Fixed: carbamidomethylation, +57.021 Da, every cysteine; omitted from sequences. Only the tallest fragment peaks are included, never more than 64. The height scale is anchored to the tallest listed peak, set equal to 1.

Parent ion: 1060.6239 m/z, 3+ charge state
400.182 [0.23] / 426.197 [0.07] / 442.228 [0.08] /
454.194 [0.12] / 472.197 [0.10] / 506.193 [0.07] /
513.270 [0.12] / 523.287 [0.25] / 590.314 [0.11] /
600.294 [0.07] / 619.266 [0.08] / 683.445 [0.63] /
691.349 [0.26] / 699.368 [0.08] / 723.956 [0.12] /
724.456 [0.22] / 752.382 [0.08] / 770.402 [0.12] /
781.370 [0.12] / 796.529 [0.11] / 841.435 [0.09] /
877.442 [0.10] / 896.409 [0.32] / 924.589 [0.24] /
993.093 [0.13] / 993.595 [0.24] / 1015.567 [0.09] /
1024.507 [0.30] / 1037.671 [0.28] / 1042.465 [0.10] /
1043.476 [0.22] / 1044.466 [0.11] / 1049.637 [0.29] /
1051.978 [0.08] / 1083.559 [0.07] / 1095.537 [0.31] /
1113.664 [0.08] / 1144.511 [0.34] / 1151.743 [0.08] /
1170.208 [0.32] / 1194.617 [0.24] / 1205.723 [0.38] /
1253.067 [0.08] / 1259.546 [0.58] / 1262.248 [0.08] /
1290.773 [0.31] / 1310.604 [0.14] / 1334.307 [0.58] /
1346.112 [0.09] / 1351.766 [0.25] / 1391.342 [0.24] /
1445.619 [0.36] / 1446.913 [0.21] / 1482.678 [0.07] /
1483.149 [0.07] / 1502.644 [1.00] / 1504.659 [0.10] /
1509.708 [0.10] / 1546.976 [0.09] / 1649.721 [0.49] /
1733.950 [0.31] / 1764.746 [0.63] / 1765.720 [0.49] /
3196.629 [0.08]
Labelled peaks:
683.445,y_7
796.529,y_8 +I
924.589,y_9 +Q
1037.671,y_10 +L
1446.913,y_14
723.956,y_14^2+
993.093,y_19^2+
1049.637,y_20^2+ +I
1113.664,y_21^2+ +Q
1170.208,y_22^2+ +L
1205.723,y_23^2+ +A
1262.248,y_24^2+ +L
1290.773,y_25^2+ +G
1334.307,y_26^2+ +S
400.182,b_5
513.270,b_6 +L
600.294,b_7 +S
770.402,b_9 +GL
841.435,b_10 +A
1351.766,b_14
1733.950,b_18
1015.567,b_21^2+ +PQA
752.382,b_9-H2O
993.595,y_19^2+ iso1
Sequence: AAADALSGLALQIRPADVPQALLQIPLALAAK
ID confidence: high, 99%
Formula: C144H247N39O41; Calculated mass: 3178.8442 Da; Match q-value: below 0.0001; Taxon: Phaeodactylum tricornutum; Measured neutral mass: 3178.850 Da; Order not fixed by the main ion series: A1-A5, P15-V18, P19-A21, P26-K32

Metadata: The sample analysed here came from Phaeodactylum tricornutum. Experimental condition: material: cells. Proteins were cut into peptides with trypsin. Run on Q Exactive Plus.